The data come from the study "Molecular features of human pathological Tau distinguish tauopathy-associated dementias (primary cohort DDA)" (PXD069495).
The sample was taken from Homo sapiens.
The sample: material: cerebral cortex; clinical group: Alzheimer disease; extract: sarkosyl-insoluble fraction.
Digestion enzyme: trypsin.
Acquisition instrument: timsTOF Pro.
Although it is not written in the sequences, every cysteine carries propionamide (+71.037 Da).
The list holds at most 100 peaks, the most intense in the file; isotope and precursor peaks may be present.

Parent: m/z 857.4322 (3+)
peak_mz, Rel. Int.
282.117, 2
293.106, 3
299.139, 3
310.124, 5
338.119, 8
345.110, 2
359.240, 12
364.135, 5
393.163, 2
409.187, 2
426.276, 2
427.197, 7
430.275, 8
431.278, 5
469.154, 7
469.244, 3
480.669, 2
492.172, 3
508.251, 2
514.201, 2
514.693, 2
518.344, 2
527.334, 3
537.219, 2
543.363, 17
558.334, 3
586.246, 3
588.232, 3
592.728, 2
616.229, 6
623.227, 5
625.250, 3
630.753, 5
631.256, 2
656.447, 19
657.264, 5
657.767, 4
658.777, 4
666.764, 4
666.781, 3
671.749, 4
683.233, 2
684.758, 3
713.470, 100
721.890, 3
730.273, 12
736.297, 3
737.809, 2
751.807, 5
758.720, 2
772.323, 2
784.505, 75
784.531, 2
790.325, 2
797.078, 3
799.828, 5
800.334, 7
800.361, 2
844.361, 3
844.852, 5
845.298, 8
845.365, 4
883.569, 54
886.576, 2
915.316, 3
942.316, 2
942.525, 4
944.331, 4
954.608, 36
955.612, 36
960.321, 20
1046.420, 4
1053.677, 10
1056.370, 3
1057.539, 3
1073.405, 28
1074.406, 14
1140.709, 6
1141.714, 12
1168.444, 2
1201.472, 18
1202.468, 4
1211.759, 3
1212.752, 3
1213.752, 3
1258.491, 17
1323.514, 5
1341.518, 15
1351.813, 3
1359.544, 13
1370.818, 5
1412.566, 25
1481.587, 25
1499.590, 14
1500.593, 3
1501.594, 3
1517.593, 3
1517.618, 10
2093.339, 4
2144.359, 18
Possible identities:
1. YCMFNDDIQGTASVAVAGILAALR, very high
Formula: C112H180N30O35S2
Precursor mass error: +3.1 ppm
Matched intensity: 72%
Cleavages seen: 20 of 23
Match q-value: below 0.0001
From protein: NADP-dependent malic enzyme, mitochondrial (ME3, Q16798)
Location: 298-321
Organism: Homo sapiens
Interpreted peaks:
  310.124 a_2
  338.119 b_2
  359.240 y_3
  430.275 y_4
  431.278 y_4 13C
  469.154 b_3
  492.172 FNDD internal
  527.334 y_11^2+
  543.363 y_5
  588.232 a_4
  616.229 b_4
  656.447 y_6
  713.470 y_7
  730.273 b_5
  784.505 y_8
  845.298 b_6
  883.569 y_9
  942.316 b_7-H2O
  954.608 y_10
  955.612 y_10 13C
  960.321 b_7
  1053.677 y_11
  1056.370 b_8-NH3
  1073.405 b_8
  1074.406 b_8 13C
  1140.709 y_12
  1201.472 b_9
  1202.468 b_9 13C
  1211.759 y_13
  1212.752 y_13 13C
  1213.752 y_13 13C2
  1258.491 b_10
  1341.518 b_11-H2O
  1351.813 y_15-H2O
  1359.544 b_11
  1412.566 b_12-H2O
  1499.590 b_13-H2O
  1500.593 b_13-H2O 13C
  1501.594 b_13-H2O 13C2
  1517.593 b_13